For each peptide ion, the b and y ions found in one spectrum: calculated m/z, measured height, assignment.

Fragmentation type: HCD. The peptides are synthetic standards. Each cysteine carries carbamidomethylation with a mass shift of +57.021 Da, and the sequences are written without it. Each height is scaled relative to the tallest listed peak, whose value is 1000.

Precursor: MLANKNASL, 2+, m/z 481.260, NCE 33
(132.102,290) [y1]
(219.134,317) [y2]
(245.132,608) [b2]
(316.169,109) [b3]
(404.214,38) [y4]
(430.212,64) [b4]
(532.309,284) [y5]
(558.307,55) [b5]
(646.352,313) [y6]
(672.350,71) [b6]
(717.389,1000) [y7]
(743.387,131) [b7]
(830.473,295) [y8]

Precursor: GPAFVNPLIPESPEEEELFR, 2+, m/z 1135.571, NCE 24
(226.119,15) [b3]
(373.187,47) [b4]
(472.255,65) [b5]
(586.298,71) [b6]
(681.315,20) [y11²⁺]
(693.357,21) [y5]
(796.435,44) [b8]
(842.925,32) [y14²⁺]
(909.519,440) [b9]
(1048.495,25) [y8]
(1135.527,362) [y9]
(1361.622,1000) [y11]
(1474.706,63) [y12]
(1587.790,22) [y13]
(1684.843,236) [y14]
(1798.886,61) [y15]
(1897.954,20) [y16]

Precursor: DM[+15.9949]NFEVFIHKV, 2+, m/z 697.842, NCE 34
(118.086,80) [y1]
(246.181,602) [y2]
(263.070,1000) [b2]
(377.113,494) [b3]
(383.240,903) [y3]
(496.324,237) [y4]
(509.790,40) [y8²⁺]
(524.181,208) [b4]
(566.811,87) [y9²⁺]
(640.329,75) [y10²⁺]
(643.393,388) [y5]
(653.224,108) [b5]
(742.461,294) [y6]
(752.292,64) [b6]
(871.504,327) [y7]
(899.360,32) [b7]
(1018.572,146) [y8]
(1132.615,220) [y9]
(1149.503,28) [b9]

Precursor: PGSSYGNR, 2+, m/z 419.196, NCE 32
(155.081,341) [b2]
(175.119,314) [y1]
(509.247,149) [y4]
(596.279,144) [y5]
(683.311,399) [y6]
(740.332,1000) [y7]

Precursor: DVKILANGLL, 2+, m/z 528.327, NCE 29
(132.102,1000) [y1]
(215.103,172) [b2]
(245.186,357) [y2]
(302.207,32) [y3]
(320.705,12) [b6²⁺]
(343.198,82) [b3]
(377.727,107) [b7²⁺]
(406.237,177) [b8²⁺]
(416.250,10) [y4]
(456.282,368) [b4]
(462.779,6) [b9²⁺]
(487.287,24) [y5]
(569.366,357) [b5]
(640.403,283) [b6]
(754.446,21) [b7]
(811.467,427) [b8]
(841.551,62) [y8]
(924.551,81) [b9]

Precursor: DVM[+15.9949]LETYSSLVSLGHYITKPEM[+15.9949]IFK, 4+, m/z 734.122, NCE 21
(147.113,31) [y1]
(215.103,379) [b2]
(362.138,712) [b3]
(475.222,166) [b4]
(604.265,134) [b5]
(660.361,119) [y17³⁺]
(689.371,190) [y18³⁺]
(711.876,60) [y11²⁺]
(740.387,94) [y12²⁺]
(743.726,299) [y19³⁺]
(777.408,590) [y20³⁺]
(796.929,57) [y13²⁺]
(820.422,607) [y21³⁺]
(840.445,303) [y14²⁺]
(858.117,1000) [y22³⁺]
(889.979,186) [y15²⁺]
(907.129,979) [y23³⁺]
(908.491,95) [y7]
(962.972,64) [b17²⁺]
(1033.553,68) [y18²⁺]
(1230.130,71) [y21²⁺]

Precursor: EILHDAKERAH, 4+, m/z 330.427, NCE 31
(156.077,335) [y1]
(192.111,20) [y3²⁺]
(227.114,46) [y2]
(237.801,212) [y6³⁺]
(256.632,87) [y4²⁺]
(276.144,27) [y7³⁺]
(320.680,191) [y5²⁺]
(321.830,1000) [y8³⁺]
(356.198,258) [y6²⁺]
(359.525,248) [y9³⁺]
(383.215,79) [y3]
(413.712,578) [y7²⁺]
(482.241,428) [y8²⁺]
(512.258,246) [y4]
(538.783,27) [y9²⁺]
(640.353,83) [y5]
(711.390,114) [y6]
(826.417,125) [y7]

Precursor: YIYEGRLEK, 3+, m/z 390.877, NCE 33
(147.113,178) [y1]
(276.155,41) [y2]
(277.155,86) [b2]
(301.685,55) [y5²⁺]
(366.206,88) [y6²⁺]
(389.239,31) [y3]
(440.218,7) [b3]
(447.738,355) [y7²⁺]
(448.237,150) [b7²⁺]
(504.280,35) [y8²⁺]
(545.341,16) [y4]
(602.362,828) [y5]
(731.405,1000) [y6]
(894.468,340) [y7]
(895.467,159) [b7]